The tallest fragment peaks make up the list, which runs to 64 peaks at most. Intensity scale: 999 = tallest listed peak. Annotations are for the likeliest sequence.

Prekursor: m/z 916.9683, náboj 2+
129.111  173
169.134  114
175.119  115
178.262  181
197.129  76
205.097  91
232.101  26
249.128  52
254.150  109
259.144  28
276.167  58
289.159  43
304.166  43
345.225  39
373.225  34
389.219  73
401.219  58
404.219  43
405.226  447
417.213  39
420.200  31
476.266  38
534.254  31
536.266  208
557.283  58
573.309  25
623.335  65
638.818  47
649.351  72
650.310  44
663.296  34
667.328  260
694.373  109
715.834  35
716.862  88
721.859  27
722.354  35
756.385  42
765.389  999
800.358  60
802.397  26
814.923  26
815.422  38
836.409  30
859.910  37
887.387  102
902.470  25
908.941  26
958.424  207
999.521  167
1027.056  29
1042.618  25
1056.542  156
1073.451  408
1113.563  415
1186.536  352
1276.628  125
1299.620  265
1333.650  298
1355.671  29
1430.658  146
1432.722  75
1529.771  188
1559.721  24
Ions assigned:
- y1, 175.119
- y3, 345.225
- y4, 476.266
- y5, 623.335
- y6, 694.373
- y8, 902.470
- y9, 999.521
- y10, 1056.542
- y11, 1113.563
- y11^2+, 557.283
- y12, 1276.628
- y12^2+, 638.818
- y13, 1333.650
- y13^2+, 667.328
- y14, 1432.722
- y14^2+, 716.862
- y15, 1529.771
- y15^2+, 765.389
- y16^2+, 814.923
- b2, 205.097
- b3, 304.166
- b4, 401.219
- a4, 373.225
- int(VP-28), 169.134
- int(VP), 197.129
- int(GVP), 254.150
- int(PVGY), 417.213
- y16^2+ isotope, 815.422
First choice: FGVPVGYGGPHAAFMAVR
Posterior probability: 99%
Could also be: none found
Chemical formula: C86H125N23O20S
Theoretical neutral mass: 1831.9192 Da
Error: +1.6 ppm
Bond coverage: 14 of 17
From protein: Glycine dehydrogenase (decarboxylating) (gcvP, Q2K813)
Location: 276-293
Organism: Rhizobium etli
Order not shown by the fragments: F1-G2, H11-A12, A16-V17

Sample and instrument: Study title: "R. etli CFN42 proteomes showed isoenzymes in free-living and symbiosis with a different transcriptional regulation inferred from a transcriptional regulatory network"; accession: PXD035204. Species of origin: Rhizobium etli CFN 42. Digestion: trypsin. Mass spectrometer: LTQ. Fragmentation method: HCD.